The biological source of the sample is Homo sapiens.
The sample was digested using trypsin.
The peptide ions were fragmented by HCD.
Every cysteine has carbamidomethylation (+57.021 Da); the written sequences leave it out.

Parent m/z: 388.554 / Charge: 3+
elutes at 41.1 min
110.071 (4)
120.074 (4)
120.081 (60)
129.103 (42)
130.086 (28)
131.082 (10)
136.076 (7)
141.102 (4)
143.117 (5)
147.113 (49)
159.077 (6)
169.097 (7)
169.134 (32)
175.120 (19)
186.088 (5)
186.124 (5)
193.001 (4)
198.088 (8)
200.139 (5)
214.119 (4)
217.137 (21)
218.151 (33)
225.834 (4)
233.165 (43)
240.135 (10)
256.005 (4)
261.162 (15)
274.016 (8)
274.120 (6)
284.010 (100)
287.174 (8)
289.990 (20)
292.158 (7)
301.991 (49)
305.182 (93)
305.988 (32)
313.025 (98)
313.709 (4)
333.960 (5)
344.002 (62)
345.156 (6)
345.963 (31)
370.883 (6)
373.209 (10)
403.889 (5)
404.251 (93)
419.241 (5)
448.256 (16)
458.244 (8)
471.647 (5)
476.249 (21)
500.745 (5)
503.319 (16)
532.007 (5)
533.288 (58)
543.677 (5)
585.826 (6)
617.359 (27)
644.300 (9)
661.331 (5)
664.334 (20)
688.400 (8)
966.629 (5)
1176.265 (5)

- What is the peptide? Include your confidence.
  LFGSAANVVSAK 99%

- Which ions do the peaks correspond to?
  y3 305.18
y4 404.25
imm. F 120.08
y1 147.11
a2 233.17
y1-H2O 129.10
y2 218.15
y1-NH3 130.09
y6 617.36
b5 476.25
a5 448.26
y5 503.32
b2 261.16
b7-NH3 644.30
b5-H2O 458.24
y7 688.40
y3-H2O 287.17
y2-H2O 200.14
b7 661.33

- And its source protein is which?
  E3 SUMO-protein ligase ZBED1 (ZBED1, O96006), residues 621 to 632.

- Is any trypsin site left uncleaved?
  Zero missed sites.

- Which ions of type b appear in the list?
  b2, b5 and b7.

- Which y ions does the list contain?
  y1, y2, y3, y4, y5, y6 and y7.